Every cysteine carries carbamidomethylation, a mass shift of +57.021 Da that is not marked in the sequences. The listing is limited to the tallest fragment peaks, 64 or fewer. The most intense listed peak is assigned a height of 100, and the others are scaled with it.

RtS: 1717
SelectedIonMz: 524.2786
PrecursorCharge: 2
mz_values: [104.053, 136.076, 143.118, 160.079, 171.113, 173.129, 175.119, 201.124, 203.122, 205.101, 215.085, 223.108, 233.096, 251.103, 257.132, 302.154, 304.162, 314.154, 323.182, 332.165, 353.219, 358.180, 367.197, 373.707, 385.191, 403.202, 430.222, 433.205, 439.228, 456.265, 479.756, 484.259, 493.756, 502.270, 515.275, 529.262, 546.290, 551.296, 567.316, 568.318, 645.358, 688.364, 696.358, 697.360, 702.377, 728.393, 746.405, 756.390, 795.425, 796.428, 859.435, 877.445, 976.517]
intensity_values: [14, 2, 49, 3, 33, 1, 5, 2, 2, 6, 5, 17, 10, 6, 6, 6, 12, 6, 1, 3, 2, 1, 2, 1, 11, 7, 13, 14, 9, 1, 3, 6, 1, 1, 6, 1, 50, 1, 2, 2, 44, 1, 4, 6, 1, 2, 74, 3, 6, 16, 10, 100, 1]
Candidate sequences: {"AVMTVLEER": "99%"}
Modifications: none | Error: -0.4 ppm | Backbone bonds with an ion: 8 of 8 | Protein match: Nucleotide-binding protein FEAC_04310 (FEAC_04310, A0A0D8FYQ6) | Protein positions: 60-68 | Taxon: Ferrimicrobium acidiphilum | Stretches of unproven order: none
Peak labels:
  104.053 immonium M
  143.118 a2
  171.113 b2
  173.129 int(TV-CO)
  175.119 y1
  201.124 int(TV)
  205.101 int(MT-CO)
  215.085 int(MT-H2O)
  233.096 int(MT)
  302.154 b3
  304.162 y2
  314.154 int(VMT-H2O)
  323.182 y5++
  332.165 int(VMT)
  373.707 y6++
  385.191 b4-H2O
  403.202 b4
  430.222 y7-H2O++
  433.205 y3
  439.228 y7++
  479.756 y8-H2O++
  484.259 b5-H2O
  502.270 b5
  515.275 parent-H2O++
  529.262 y4-NH3
  546.290 y4
  645.358 y5
  728.393 y6-H2O
  746.405 y6
  859.435 y7-H2O
  877.445 y7
  976.517 y8
Looks chimeric with: SYVESIGYK, 2+, precursor 523.26. Ions: b2 251.103, y3 367.197, y5 567.316, y6 696.358, y7 795.425

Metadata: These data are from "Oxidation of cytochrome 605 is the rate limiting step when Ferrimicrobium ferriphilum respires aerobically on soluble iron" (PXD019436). The sample comes from Ferrimicrobium acidiphilum DSM 19497. Sample conditions: strain: DSM 19497; material: cells. Enzyme used for proteolysis: trypsin. Peptides were fragmented with HCD and the spectra were recorded on Orbitrap Fusion.